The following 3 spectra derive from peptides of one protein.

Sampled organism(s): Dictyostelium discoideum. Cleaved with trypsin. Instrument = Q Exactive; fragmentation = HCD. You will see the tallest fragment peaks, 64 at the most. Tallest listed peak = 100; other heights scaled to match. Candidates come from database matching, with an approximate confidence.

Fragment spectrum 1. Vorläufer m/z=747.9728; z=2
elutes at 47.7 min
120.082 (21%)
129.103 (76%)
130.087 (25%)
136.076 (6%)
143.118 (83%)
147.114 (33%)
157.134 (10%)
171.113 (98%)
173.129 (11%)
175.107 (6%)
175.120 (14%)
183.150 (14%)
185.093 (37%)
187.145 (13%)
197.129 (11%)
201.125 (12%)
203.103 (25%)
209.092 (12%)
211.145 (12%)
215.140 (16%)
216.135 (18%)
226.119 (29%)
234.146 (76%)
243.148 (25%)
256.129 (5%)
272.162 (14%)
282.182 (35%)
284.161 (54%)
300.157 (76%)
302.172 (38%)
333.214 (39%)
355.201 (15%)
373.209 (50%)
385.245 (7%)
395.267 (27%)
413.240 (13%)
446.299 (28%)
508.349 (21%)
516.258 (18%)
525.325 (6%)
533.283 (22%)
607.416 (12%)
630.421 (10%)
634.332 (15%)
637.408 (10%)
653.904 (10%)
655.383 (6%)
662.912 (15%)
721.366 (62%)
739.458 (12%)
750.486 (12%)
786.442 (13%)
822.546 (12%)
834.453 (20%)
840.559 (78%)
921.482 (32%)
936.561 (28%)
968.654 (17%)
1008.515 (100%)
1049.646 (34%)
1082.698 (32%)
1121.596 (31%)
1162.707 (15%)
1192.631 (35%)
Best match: GIEINKPIAIIVSK, 99%
Matched peaks: y1 (147.114), y2 (234.146), y3 (333.214), y4 (446.299), y6 (630.421), y8 (840.559), y9 (968.654), y10 (1082.698), y12(2+) (662.912), b2 (171.113), b3 (300.157), b4 (413.240), b6 (655.383), b9 (936.561), b10 (1049.646), b10(2+) (525.325), y1-18 (129.103), y1-17 (130.087), y2-18 (216.135), y8-18 (822.546), a2 (143.118), a3 (272.162), a4 (385.245), precursor-17(2+) (739.458), PI-28 internal (183.150), PI internal (211.145), NK internal (243.148), PIA internal (282.182), PIAI internal (395.267), PIAII internal (508.349), PIAIIV internal (607.416)

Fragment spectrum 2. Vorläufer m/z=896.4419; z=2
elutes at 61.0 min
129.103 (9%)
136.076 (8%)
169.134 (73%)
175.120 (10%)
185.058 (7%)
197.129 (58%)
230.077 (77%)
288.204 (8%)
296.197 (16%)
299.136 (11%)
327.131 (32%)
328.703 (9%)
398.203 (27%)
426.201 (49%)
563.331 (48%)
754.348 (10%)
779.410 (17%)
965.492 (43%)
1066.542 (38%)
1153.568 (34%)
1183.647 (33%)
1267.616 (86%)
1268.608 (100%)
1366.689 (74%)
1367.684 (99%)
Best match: DNPVVNSTWTDQFIR, 99%
Matched peaks: y1 (175.120), y2 (288.204), y4 (563.331), y6 (779.410), y7 (965.492), y8 (1066.542), y9 (1153.568), y10 (1267.616), y11 (1366.689), b2 (230.077), b3 (327.131), b4 (426.201), a3 (299.136), a4 (398.203), PV-28 internal (169.134), PV internal (197.129), PVV internal (296.197), y11 iso1 (1367.684)

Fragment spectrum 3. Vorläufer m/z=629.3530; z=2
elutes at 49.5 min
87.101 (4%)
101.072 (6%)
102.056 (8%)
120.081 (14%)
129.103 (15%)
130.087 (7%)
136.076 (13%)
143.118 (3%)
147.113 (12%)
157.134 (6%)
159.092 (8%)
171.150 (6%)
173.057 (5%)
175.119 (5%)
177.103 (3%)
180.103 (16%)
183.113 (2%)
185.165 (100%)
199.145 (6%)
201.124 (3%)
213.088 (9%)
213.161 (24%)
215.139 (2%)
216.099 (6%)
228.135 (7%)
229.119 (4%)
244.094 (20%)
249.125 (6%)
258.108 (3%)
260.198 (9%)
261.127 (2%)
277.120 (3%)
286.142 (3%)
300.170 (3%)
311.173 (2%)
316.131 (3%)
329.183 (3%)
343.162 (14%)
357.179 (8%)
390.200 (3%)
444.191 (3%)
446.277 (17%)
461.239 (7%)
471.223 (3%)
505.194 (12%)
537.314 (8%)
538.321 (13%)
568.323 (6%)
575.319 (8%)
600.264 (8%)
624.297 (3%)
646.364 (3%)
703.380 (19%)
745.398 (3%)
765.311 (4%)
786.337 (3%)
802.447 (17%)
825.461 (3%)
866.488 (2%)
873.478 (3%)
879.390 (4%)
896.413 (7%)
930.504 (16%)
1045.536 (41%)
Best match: VIDGAVGAEWLK, 99%
Matched peaks: y1 (147.113), y2 (260.198), y3 (446.277), y4 (575.319), y5 (646.364), y6 (703.380), y7 (802.447), y8 (873.478), y9 (930.504), y10 (1045.536), b2 (213.161), y1-18 (129.103), y1-17 (130.087), a2 (185.165), DG internal (173.057), ID-28 internal (201.124), GAV internal (228.135), ID internal (229.119), DGA internal (244.094), GAE internal (258.108), IDG internal (286.142), WL internal (300.170), EW internal (316.131), DGAV internal (343.162), IDGA internal (357.179), GAEW internal (444.191), imm. E (102.056), imm. W (159.092)

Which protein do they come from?
Dihydrolipoyllysine-residue acetyltransferase component of pyruvate dehydrogenase complex, mitochondrial (pdhC, P36413).

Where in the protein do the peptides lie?
GIEINKPIAIIVSK (149-162), DNPVVNSTWTDQFIR (477-491), VIDGAVGAEWLK (610-621).

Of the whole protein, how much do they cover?
41 of 635 residues (6%).